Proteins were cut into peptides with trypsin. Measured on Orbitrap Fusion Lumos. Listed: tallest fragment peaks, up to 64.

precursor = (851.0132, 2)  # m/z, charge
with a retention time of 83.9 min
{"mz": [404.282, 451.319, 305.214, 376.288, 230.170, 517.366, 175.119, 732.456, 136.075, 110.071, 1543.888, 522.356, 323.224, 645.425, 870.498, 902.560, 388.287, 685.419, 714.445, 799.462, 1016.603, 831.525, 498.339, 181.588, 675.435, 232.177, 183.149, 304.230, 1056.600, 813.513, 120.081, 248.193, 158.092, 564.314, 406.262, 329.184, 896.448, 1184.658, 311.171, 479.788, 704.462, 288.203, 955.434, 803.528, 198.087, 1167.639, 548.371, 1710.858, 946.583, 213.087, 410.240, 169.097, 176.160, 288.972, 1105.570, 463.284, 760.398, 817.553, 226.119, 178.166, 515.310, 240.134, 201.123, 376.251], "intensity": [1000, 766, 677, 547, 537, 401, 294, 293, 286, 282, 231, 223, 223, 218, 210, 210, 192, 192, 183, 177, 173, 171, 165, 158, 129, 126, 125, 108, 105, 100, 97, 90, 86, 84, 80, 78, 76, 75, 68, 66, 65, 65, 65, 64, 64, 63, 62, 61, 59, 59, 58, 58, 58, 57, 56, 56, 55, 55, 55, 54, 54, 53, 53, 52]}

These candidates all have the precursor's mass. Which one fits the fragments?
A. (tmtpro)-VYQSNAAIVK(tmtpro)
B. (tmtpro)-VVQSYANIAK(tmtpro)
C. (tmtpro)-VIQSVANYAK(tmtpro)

C, (tmtpro)-VIQSVANYAK(tmtpro). Matching b and y ions: 2 for A, 3 for B and 14 for C.

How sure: near certain
Identified fragments:
  451.319 y1
  522.356 y2
  685.419 y3
  799.462 y4
  870.498 y5
  1056.600 y7
  1184.658 y8
  404.282 b1
  517.366 b2
  645.425 b3
  732.456 b4
  831.525 b5
  902.560 b6
  1016.603 b7
  1167.639 y8-NH3
  714.445 b4-H2O
  813.513 b5-H2O
  376.288 a1
  704.462 a4
  803.528 a5
  311.171 internal IQS-H2O
  329.184 internal IQS
  136.075 imm(Y)
  305.214 tag ion